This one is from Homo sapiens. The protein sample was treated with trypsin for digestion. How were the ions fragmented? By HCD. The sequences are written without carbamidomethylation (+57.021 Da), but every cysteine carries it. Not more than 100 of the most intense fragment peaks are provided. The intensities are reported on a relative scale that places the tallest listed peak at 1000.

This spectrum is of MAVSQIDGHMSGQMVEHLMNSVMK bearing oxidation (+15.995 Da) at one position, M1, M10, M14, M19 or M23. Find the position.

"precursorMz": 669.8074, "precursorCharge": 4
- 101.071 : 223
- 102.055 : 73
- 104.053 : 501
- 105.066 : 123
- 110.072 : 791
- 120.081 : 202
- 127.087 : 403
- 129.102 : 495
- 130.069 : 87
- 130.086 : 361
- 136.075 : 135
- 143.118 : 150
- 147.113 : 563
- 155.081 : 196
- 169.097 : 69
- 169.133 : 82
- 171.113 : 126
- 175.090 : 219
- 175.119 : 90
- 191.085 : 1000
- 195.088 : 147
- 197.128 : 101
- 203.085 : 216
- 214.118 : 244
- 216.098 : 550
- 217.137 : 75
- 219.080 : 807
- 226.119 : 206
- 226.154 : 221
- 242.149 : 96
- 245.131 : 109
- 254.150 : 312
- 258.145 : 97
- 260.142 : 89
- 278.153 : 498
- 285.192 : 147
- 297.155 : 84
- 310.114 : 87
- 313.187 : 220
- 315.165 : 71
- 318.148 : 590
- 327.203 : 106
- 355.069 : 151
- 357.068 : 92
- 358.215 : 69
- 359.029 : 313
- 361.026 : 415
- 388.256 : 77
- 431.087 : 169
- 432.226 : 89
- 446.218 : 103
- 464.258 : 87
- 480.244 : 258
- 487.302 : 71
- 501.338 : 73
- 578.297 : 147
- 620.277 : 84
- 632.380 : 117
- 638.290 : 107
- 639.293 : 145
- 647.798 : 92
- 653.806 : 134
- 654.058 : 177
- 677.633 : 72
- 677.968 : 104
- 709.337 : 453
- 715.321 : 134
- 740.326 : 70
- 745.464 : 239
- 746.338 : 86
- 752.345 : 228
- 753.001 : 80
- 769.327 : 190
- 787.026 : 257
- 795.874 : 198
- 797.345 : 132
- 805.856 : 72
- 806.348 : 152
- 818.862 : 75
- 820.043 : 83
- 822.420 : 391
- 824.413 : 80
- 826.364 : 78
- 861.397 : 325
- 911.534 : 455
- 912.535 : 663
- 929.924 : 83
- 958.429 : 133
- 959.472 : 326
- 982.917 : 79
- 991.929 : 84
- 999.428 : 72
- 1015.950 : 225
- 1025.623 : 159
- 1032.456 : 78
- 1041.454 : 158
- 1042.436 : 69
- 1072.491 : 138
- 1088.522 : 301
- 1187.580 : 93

The site is M1, that is, M[+15.9949]AVSQIDGHMSGQMVEHLMNSVMK. Looking at b2 at 219.080, b3 at 318.148 and y15²⁺ at 861.397, the match is with M1, not with M10. Looking at b2 at 219.080, b3 at 318.148 and y15²⁺ at 861.397, the match is with M1, not with M14. Ion evidence (b2 at 219.080, b3 at 318.148 and y6 at 709.337) fits M1, not M19.

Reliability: very high, 99%
Explained peaks:
* 191.085 = a2
* 219.080 = b2
* 110.072 = imm(H)
* 318.148 = b3
* 147.113 = y1
* 216.098 = int. SQ
* 104.053 = imm(M)
* 278.153 = y2
* 129.102 = y1-H2O
* 709.337 = y6
* 822.420 = y7
* 130.086 = y1-NH3
* 959.472 = y8
* 861.397 = y15²⁺
* 254.150 = b3-CH4SO
* 1088.522 = y9
* 480.244 = y8²⁺
* 787.026 = y21³⁺
* 1015.950 = y18²⁺
* 101.071 = imm(Q)
* 795.874 = y14²⁺
* 155.081 = b2-CH4SO
* 654.058 = precursor-CH4SO⁴⁺ isotope
* 1041.454 = b19-NH3²⁺
* 143.118 = int. AV-CO
* 195.088 = int. GH
* 578.297 = y5
* 639.293 = y17³⁺
* 1072.491 = y19²⁺
* 653.806 = precursor-CH4SO⁴⁺
* 958.429 = y17²⁺
* 171.113 = int. AV
* 245.131 = int. LM
* 677.968 = y18³⁺ isotope
* 258.145 = int. AVS
* 242.149 = int. QI
* 1187.580 = y10
* 260.142 = y2-H2O
* 464.258 = y4
* 310.114 = int. DGH
* 297.155 = int. VSQ-H2O
* 820.043 = y22³⁺
* 929.924 = y16²⁺
* 217.137 = int. LM-CO
* 102.055 = imm(E)
* 677.633 = y18³⁺
* 315.165 = int. VSQ